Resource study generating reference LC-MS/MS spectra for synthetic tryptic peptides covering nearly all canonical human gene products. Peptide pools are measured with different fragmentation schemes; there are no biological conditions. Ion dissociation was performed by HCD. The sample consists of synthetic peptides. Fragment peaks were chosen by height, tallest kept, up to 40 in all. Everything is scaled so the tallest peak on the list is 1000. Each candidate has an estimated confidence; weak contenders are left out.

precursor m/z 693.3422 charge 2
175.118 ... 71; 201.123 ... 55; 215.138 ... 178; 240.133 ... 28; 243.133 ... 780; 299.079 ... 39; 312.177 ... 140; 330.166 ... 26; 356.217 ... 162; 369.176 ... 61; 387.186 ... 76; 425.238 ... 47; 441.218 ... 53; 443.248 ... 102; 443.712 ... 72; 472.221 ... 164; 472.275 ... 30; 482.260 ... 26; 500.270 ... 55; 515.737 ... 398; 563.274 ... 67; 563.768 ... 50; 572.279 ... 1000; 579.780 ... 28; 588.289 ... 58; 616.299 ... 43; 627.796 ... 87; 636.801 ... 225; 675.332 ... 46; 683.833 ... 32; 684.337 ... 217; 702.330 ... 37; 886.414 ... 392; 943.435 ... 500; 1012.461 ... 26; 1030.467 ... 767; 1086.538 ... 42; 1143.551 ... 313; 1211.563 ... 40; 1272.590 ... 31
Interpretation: IEISGPSNFEHR
Est. probability: 99%
Not ruled out: none found
Elemental formula: C60H92N18O20 | Mass error: -2.7 ppm
Peak labels:
175.118 ... 71 = y1; 201.123 ... 55 = IS internal; 215.138 ... 178 = a2; 240.133 ... 28 = none; 243.133 ... 780 = b2; 299.079 ... 39 = none; 312.177 ... 140 = y2; 330.166 ... 26 = EIS internal; 356.217 ... 162 = b3; 369.176 ... 61 = none; 387.186 ... 76 = EISG internal; 425.238 ... 47 = b4-18; 441.218 ... 53 = y3; 443.248 ... 102 = b4; 443.712 ... 72 = y7^2; 472.221 ... 164 = y8^2; 472.275 ... 30 = a5; 482.260 ... 26 = b5-18; 500.270 ... 55 = b5; 515.737 ... 398 = y9^2; 563.274 ... 67 = y10-18^2; 563.768 ... 50 = y10-17^2; 572.279 ... 1000 = y10^2; 579.780 ... 28 = none; 588.289 ... 58 = y4; 616.299 ... 43 = none; 627.796 ... 87 = y11-18^2; 636.801 ... 225 = y11^2; 675.332 ... 46 = none; 683.833 ... 32 = none; 684.337 ... 217 = p-18^2; 702.330 ... 37 = y5; 886.414 ... 392 = y7; 943.435 ... 500 = y8; 1012.461 ... 26 = y9-18; 1030.467 ... 767 = y9; 1086.538 ... 42 = none; 1143.551 ... 313 = y10; 1211.563 ... 40 = b11; 1272.590 ... 31 = y11